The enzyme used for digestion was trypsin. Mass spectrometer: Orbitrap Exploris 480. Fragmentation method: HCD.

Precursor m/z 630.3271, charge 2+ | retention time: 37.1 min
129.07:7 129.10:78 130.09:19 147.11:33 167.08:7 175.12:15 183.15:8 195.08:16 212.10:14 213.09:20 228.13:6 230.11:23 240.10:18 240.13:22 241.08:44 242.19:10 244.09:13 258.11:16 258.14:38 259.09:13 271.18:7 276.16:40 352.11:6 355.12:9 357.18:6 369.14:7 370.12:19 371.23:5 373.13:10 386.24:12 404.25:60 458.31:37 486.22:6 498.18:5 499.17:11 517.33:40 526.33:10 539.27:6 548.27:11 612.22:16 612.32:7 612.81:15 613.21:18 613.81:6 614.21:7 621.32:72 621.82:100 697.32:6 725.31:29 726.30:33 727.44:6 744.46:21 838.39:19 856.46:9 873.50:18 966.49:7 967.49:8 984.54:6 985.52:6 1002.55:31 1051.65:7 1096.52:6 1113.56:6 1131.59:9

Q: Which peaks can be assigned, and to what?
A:
147.11: y1
276.16: y2
404.25: y3
517.33: y4
744.46: y6
873.50: y7
1002.55: y8
1131.59: y9
258.11: b2
129.10: y1-H2O
130.09: y1-NH3
258.14: y2-H2O
386.24: y3-H2O
727.44: y6-NH3
984.54: y8-H2O
985.52: y8-NH3
240.10: b2-H2O
241.08: b2-NH3
369.14: b3-H2O
370.12: b3-NH3
498.18: b4-H2O
499.17: b4-NH3
612.22: b5-H2O
613.21: b5-NH3
725.31: b6-H2O
726.30: b6-NH3
838.39: b7-H2O
966.49: b8-H2O
1096.52: b9-NH3
548.27: b9-H2O 2+
230.11: a2
621.32: p-H2O 2+
621.82: p-NH3 2+
228.13: int NI
242.19: int IK
244.09: int EN
259.09: int EE
355.12: int EEN-H2O
357.18: int ENI
371.23: int IKE
373.13: int EEN
486.22: int EENI
967.49: b8-H2O isotope

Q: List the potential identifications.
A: QEEENIIKEK [confident, 99%]

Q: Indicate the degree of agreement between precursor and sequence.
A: Error -0.7 ppm vs. calculated m/z 630.3275.